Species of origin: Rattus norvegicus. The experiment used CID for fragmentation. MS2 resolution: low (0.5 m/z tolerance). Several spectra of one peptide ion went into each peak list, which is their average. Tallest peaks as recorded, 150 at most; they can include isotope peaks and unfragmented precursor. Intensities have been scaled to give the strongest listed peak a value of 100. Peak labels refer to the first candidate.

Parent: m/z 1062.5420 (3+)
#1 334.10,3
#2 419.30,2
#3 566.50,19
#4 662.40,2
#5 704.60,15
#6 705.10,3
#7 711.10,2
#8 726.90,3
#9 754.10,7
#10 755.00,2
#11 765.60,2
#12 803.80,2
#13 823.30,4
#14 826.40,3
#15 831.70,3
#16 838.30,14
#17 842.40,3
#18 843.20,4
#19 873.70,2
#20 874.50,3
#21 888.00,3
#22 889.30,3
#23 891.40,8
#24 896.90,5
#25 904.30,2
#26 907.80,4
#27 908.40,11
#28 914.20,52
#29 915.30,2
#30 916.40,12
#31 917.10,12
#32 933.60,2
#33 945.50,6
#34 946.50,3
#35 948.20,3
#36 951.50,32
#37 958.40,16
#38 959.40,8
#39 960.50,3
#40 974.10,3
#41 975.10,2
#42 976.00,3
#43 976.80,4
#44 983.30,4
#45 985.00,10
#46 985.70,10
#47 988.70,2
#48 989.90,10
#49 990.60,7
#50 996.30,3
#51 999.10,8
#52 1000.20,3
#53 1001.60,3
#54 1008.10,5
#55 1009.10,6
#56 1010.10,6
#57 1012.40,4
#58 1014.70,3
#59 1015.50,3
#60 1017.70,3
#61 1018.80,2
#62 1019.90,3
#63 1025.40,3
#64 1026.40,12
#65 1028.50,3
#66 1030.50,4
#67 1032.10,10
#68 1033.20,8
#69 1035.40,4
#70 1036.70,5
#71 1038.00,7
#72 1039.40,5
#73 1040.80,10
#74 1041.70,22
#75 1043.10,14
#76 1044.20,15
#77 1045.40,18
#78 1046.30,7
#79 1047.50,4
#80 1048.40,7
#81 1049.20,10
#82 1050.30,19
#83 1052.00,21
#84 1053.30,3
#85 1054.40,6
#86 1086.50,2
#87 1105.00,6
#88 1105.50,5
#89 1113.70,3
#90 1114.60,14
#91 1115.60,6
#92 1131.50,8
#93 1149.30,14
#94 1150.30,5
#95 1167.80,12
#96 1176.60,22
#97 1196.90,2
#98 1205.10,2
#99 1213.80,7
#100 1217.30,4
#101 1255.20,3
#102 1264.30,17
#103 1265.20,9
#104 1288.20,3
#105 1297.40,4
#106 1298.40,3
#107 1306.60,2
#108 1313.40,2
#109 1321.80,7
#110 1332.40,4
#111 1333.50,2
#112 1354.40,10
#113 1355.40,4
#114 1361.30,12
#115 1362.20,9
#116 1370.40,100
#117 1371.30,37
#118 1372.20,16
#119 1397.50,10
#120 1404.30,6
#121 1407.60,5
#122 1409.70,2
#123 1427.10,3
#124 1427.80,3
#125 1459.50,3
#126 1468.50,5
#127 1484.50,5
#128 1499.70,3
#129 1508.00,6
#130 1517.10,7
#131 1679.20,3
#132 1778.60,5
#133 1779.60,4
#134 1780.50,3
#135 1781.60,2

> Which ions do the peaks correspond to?
958.40  y9
704.60  y13^2+
754.10  y14^2+ +V
916.40  y17^2+ +PEV
985.00  y18^2+ +H
1113.70  y20^2+ +QE
1149.30  y21^2+ +A
1213.80  y22^2+ +E
1264.30  y23^2+ +T
1321.80  y24^2+ +D
1370.40  y25^2+ +P
914.20  y25^3+
951.50  y26^3+ +L
989.90  y27^3+ +D
334.10  b3 +AFD
889.30  b8
1354.40  b12
1114.60  b20^2+
1040.80  y19-18^2+
1041.70  b19-18^2+
959.40  y9 isotope
1355.40  b12 isotope

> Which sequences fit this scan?
AFDLPDTEAQEHPEVVPSHKPSIVNTSLK (near certain)

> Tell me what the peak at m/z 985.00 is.
The peak at m/z 985.00 comes from y18^2+, that is, the last 18 residues (HPEVVPSHKPSIVNTSLK), charge 2+.